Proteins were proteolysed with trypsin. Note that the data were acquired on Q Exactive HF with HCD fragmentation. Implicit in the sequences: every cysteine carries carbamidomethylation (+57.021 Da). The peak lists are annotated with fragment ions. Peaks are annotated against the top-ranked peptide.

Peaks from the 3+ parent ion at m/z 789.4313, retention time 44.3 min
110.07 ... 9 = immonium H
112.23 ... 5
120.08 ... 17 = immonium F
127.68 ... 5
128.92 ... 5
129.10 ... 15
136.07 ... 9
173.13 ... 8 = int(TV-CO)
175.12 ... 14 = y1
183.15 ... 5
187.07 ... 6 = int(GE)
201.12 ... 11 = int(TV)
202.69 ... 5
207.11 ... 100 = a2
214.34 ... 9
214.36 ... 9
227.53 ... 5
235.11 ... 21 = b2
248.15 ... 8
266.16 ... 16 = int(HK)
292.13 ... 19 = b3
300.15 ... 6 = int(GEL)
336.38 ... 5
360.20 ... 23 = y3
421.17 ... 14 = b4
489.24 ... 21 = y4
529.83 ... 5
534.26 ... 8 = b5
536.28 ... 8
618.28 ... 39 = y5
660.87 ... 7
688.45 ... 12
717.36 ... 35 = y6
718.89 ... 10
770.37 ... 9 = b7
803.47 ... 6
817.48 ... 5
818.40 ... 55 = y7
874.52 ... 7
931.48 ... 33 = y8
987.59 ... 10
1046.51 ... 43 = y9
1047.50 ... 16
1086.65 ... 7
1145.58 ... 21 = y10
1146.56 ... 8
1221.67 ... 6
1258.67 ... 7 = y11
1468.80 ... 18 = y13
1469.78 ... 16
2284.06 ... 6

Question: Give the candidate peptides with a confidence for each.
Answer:
1. SFGELVHKPLLVDLTVEEGQR	very strong

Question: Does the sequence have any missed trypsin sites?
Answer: None present.

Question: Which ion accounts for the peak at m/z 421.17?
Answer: m/z 421.17, ion b4, the first 4 residues (SFGE), charge 1+.